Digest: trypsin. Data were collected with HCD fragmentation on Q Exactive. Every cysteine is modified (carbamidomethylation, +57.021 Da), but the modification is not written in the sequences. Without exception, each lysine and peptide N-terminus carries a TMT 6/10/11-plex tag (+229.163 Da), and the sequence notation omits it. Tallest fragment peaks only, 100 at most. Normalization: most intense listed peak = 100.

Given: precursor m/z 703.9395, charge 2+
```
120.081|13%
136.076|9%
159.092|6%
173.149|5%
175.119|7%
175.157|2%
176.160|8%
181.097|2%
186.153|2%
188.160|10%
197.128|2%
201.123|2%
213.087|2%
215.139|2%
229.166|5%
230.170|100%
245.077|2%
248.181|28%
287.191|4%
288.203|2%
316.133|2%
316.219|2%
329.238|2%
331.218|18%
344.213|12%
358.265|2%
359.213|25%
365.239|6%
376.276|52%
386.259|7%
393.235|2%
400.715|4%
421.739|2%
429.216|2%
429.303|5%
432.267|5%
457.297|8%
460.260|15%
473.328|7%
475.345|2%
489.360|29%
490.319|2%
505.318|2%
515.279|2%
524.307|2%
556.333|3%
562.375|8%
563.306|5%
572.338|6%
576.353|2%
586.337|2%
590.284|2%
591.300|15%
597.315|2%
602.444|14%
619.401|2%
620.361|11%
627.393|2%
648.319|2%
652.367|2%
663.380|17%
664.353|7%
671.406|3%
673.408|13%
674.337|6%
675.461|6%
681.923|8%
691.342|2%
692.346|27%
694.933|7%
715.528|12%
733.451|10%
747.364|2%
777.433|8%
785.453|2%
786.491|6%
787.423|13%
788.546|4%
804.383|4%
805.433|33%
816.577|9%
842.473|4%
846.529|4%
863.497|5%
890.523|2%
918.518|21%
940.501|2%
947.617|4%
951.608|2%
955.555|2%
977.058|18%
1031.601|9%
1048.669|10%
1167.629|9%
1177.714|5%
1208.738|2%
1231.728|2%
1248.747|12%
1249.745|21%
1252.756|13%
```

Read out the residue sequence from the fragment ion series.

The neutral mass calculated from the precursor m/z 703.9395 and charge 2+ is 1405.864 Da.

y ladder, starting at 19.018 for water plus a proton, read from the C-terminus:
y1 376.276: +357.258 = K(+229.16)
y2 489.360: +113.084 = L/I
y3 602.444: +113.084 = L/I
y4 715.528: +113.084 = L/I
y5 816.577: +101.049 = T
y6 947.617: +131.040 = M
y7 1048.669: +101.052 = T
Taking the last y ion from MH+ leaves 358.20 = E with the terminal +229.16

b ladder, starting at 1.007 for a proton, read from the N-terminus:
b1 359.213: +358.206 = E with the terminal +229.16
b2 460.260: +101.047 = T
b3 591.300: +131.040 = M
b4 692.346: +101.046 = T
b5 805.433: +113.087 = L/I
b6 918.518: +113.085 = L/I
b7 1031.601: +113.083 = L/I
Taking water and the last b ion from MH+ leaves 357.26 = K(+229.16)

This spectrum was matched to ETMTLILK, which has a computed mass of 1405.862 Da. Note that the steps do not separate L from I.

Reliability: 0.99
Peaks accounted for: 230.170 intact tag | 376.276 y1 | 805.433 b5 | 489.360 y2 | 692.346 b4 | 359.213 b1 | 918.518 b6 | 331.218 a1 | 460.260 b2 | 591.300 b3 | 602.444 y3 | 787.423 b5-H2O | 715.528 y4 | 1048.669 y7 | 816.577 y5 | 1031.601 b7 | 777.433 a5 | 664.353 a4 | 694.933 parent-H2O++ | 674.337 b4-H2O | 432.267 a2 | 563.306 a3 | 947.617 y6 | 890.523 a6 | 358.265 y4++